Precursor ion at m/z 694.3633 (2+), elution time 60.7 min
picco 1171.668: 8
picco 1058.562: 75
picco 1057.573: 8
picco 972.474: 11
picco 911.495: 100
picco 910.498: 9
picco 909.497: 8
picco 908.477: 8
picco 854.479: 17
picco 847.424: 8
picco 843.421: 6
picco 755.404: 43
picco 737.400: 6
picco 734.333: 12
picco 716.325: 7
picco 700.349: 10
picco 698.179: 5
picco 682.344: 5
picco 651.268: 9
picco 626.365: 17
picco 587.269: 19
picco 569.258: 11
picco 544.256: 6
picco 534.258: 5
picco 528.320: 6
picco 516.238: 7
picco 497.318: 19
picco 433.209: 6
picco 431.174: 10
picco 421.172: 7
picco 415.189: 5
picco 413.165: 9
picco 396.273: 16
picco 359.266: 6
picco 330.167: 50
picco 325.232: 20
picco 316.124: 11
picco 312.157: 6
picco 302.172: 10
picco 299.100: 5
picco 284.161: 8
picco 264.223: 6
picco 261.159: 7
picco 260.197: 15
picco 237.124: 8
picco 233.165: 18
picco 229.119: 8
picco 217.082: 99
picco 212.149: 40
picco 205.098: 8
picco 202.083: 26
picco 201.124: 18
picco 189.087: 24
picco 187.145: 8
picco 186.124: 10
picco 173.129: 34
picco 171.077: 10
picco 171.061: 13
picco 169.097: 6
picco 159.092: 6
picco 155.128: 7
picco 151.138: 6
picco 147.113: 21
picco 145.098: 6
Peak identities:
* 155.128 = y1 +K(+8)
* 212.149 = y2 +G
* 325.232 = y3 +I
* 396.273 = y4 +A
* 497.318 = y5 +T
* 626.365 = y6 +E
* 755.404 = y7 +E
* 854.479 = y8 +V
* 911.495 = y9 +G
* 1058.562 = y10 +F
* 217.082 = b2 +TD
* 330.167 = b3 +I
* 534.258 = b5 +FG
* 737.400 = y7-H2O
* 312.157 = b3-H2O
* 189.087 = a2
* 302.172 = a3
* 201.124 = int. DI-CO
* 205.098 = int. FG
* 229.119 = int. DI
* 233.165 = int. IF-CO
* 261.159 = int. IF
* 433.209 = int. DIFG
Call: TDIFGVEETAIGK(+8) [high, 99%]
Calculated mass: 1386.7122 Da; Intensity explained: 61%; Cleavages seen: 11 of 12; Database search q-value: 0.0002; Source protein: Splicing factor 3A subunit 1 (SF3A1, Q15459)

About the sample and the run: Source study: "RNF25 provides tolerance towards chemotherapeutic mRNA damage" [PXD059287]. Organism(s): Homo sapiens. Sample conditions: strain: HAP1; material: cells; dose: 5 µM; time: 4 hours; extract: diGly (ubiquitin remnant) peptide enrichment. Cleavage enzyme: trypsin. MS2 spectra: HCD, acquired on Q Exactive Plus.